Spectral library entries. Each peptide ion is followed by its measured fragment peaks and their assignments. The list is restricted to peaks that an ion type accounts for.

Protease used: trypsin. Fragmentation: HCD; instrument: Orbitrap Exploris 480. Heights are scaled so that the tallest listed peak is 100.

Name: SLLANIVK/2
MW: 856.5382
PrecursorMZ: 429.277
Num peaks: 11
129.102 17 y(1)-H2O
130.086 8 y(1)-NH3
147.113 16 y(1)
173.128 100 a(2)
201.123 30 b(2)
246.181 6 y(2)
299.171 15 LAN internal
412.254 9 LLAN internal
473.307 5 y(4)
544.346 21 y(5)
657.429 62 y(6)
Probability: 0.99